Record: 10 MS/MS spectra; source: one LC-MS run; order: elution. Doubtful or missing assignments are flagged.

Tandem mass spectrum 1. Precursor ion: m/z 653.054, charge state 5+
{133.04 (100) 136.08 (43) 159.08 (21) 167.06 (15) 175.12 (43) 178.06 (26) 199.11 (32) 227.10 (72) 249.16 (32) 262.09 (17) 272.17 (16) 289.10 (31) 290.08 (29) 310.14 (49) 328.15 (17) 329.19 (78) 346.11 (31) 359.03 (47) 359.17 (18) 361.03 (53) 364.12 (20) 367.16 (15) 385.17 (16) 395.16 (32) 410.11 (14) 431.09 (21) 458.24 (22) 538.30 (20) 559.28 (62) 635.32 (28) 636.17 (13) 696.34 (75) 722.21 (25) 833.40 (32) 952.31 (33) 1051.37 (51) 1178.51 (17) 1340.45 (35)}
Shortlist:
1) C(+39.99)SC(+57.02)HGHTEVC(+57.02)EPETGAC(+57.02)QGC(+57.02)QHHTEGPR | unlikely, 35%
Assigned peaks:
y1: 175.12
y2: 272.17
y3: 329.19
y4: 458.24
y5: 559.28
y6: 696.34
y7: 833.40
y10: 1178.51
b6: 722.21
b8: 952.31
b9: 1051.37
b11: 1340.45
int(GAC(+57.02)): 289.10
int(PET-H2O): 310.14
int(PET): 328.15
int(PETG): 385.17
immonium C(cam): 133.04

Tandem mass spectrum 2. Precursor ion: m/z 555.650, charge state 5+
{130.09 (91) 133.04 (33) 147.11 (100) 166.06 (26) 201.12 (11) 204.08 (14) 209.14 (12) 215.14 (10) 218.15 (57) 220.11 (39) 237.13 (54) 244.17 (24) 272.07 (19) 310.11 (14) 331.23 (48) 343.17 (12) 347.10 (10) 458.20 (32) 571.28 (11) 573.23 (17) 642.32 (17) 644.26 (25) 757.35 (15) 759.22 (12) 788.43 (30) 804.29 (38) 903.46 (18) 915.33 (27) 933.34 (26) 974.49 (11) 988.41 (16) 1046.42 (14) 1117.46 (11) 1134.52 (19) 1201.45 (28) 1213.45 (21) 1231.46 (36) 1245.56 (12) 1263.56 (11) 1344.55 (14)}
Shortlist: no confident match

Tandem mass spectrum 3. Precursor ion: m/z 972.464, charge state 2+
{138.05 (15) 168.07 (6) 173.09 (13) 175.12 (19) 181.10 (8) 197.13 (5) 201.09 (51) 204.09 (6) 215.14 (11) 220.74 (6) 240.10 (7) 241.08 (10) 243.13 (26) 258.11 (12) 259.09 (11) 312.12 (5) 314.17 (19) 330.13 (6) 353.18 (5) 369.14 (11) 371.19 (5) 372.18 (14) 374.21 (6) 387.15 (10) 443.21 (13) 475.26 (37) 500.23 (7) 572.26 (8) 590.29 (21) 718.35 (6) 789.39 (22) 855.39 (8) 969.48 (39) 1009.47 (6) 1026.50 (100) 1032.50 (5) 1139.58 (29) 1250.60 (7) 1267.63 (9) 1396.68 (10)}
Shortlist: no peptide assigned

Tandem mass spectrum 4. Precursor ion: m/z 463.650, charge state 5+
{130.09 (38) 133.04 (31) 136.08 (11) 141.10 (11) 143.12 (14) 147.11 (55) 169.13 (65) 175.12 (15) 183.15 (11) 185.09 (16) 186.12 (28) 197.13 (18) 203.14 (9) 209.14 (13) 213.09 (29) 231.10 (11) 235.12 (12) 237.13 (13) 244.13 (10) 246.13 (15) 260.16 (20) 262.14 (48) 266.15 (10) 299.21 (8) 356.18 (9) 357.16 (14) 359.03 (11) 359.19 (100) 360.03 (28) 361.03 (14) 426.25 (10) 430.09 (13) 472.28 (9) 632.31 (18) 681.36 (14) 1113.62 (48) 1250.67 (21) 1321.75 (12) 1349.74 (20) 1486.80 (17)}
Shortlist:
1) (+57.02)-LRRPIAFSDHVHPVC(+57.02)LPDK | likely, 75%
Assigned peaks:
y1: 147.11
y2: 262.14
y3: 359.19
y4: 472.28
y5: 632.31
b9: 1113.62
b10: 1250.67
b11: 1349.74
b12: 1486.80
y1-NH3: 130.09
y2-H2O: 244.13
a1: 143.12
a11: 1321.75
int(PV-CO): 169.13
int(PD-CO): 185.09
int(PV): 197.13
int(HV-CO): 209.14
int(PD): 213.09
int(HP): 235.12
int(HV): 237.13
int(PVC(+57.02)): 357.16
immonium C(cam): 133.04

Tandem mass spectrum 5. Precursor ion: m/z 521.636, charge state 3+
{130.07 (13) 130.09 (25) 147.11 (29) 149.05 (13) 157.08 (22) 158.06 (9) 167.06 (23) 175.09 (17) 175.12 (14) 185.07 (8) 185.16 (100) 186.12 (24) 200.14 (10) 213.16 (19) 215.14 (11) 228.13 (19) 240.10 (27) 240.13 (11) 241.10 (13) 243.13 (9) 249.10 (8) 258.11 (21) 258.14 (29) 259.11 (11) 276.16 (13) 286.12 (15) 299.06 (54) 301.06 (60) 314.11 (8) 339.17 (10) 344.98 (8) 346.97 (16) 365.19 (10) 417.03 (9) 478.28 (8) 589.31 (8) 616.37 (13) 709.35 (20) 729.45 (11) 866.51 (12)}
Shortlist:
1) VIEQVQHINLLQ(+0.98)K | probable, 90%
2) VIEQVQHIN(+0.98)LLQK | unlikely, 5%
Same sequence; the site is what is uncertain.
Assigned peaks for the first candidate:
y1: 147.11
y2: 276.16
y5: 616.37
y6: 729.45
y7: 866.51
b2: 213.16
y1-NH3: 130.09
y2-H2O: 258.14
a2: 185.16
int(VQH): 365.19
int(VQHI): 478.28

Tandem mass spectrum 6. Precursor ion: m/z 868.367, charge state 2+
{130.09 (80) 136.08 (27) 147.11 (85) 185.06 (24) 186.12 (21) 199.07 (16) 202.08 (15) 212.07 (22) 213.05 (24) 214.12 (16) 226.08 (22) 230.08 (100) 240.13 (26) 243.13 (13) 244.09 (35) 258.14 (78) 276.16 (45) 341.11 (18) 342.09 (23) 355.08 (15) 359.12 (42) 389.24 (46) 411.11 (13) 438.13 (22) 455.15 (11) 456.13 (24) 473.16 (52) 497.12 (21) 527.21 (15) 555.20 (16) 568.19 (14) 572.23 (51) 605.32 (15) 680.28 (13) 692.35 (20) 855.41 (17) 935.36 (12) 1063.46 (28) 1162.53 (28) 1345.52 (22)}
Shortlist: no reliable match

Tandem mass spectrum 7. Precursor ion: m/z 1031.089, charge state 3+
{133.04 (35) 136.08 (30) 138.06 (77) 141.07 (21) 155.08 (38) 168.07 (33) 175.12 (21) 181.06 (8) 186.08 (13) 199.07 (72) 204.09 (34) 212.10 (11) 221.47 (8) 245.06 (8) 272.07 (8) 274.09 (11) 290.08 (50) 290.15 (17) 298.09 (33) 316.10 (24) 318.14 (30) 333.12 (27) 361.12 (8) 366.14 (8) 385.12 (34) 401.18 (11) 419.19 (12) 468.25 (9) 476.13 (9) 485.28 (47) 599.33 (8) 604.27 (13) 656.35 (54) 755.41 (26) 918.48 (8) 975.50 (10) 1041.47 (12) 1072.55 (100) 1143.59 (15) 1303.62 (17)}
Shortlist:
1) C(+39.99)TAC(+57.02)EPGYTGQYC(+57.02)EQC(+57.02)APGYVGNPNVR | likely, 75%
Assigned peaks:
y1: 175.12
y4: 485.28
y5: 599.33
y6: 656.35
y7: 755.41
y8: 918.48
y9: 975.50
y10: 1072.55
y11: 1143.59
y12: 1303.62
b2: 245.06
b3: 316.10
b4: 476.13
y4-NH3: 468.25
b3-H2O: 298.09
int(PG): 155.08
int(NP): 212.10
int(C(+57.02)E-H2O): 272.07
int(C(+57.02)E): 290.08
int(PGY): 318.14
int(TAC(+57.02)): 333.12
int(AC(+57.02)E): 361.12
int(PGYT): 419.19
int(PGYTGQ): 604.27
immonium C(cam): 133.04
immonium Y: 136.08

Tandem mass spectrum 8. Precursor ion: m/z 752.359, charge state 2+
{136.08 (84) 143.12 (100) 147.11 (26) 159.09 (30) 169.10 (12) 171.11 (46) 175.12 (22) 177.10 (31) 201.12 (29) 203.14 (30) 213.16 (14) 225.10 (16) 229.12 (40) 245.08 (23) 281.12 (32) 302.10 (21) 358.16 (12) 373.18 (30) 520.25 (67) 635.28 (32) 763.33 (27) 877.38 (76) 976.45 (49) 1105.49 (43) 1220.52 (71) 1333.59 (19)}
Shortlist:
1) GLIDEVNQDFTN(-17.03)R | likely, 70%
Assigned peaks:
y1: 175.12
y3: 373.18
y4: 520.25
y5: 635.28
y6: 763.33
y7: 877.38
y8: 976.45
y9: 1105.49
y10: 1220.52
y11: 1333.59
b2: 171.11
a2: 143.12
int(ID-CO): 201.12
int(ID): 229.12
int(DE): 245.08
int(IDE): 358.16

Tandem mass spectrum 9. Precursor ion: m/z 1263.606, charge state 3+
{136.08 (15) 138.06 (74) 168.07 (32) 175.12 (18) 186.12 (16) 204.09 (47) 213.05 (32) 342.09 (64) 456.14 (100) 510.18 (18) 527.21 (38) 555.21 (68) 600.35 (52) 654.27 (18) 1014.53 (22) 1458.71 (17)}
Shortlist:
1) DN(-17.03)ENVVGEYSSELEKHQLYIDETVNSNVPTNIR | unlikely, 35%
Assigned peaks:
y1: 175.12
y5: 600.35
y9: 1014.53
y13: 1458.71
b2: 213.05
b3: 342.09
b4: 456.14
b5: 555.21
b6: 654.27
a5: 527.21
immonium Y: 136.08

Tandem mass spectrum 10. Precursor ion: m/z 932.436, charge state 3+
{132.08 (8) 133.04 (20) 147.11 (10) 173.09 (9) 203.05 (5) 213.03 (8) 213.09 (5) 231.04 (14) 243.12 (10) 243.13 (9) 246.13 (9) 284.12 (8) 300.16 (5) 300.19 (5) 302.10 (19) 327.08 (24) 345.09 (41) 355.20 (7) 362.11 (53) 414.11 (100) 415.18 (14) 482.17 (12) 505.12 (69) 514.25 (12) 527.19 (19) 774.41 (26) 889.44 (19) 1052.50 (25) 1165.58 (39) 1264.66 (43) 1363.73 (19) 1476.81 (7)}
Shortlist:
1) C(+39.99)SNC(+57.02)LETAVDGELVVLYDVNREEK | possible, 40%
Assigned peaks:
y1: 147.11
y6: 774.41
y7: 889.44
y8: 1052.50
y9: 1165.58
y10: 1264.66
y11: 1363.73
y12: 1476.81
b2: 231.04
b3: 345.09
b4: 505.12
b2-H2O: 213.03
b3-H2O: 327.08
a2: 203.05
int(TA): 173.09
int(LE): 243.13
int(GEL): 300.16
int(DGE): 302.10
int(SNC(+57.02)): 362.11
int(DGEL): 415.18
immonium C(cam): 133.04

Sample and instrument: Organism: Equus caballus. The study profiles the equine synovial fluid proteome to find protein markers that separate septic from non-septic joint disease, and osteoarthritis from osteochondrosis. Synovial fluid from clinically diagnosed horses and from healthy abattoir joints was compared by label-free quantitative proteomics. The runs here cover the healthy, osteoarthritis and osteochondrosis groups. Sample details: material: synovial fluid; health: osteoarthritis; extract: ProteoMiner low-abundance protein enrichment, on-bead tryptic digest. The protein sample was treated with trypsin for digestion. The peptides were measured on Q Exactive.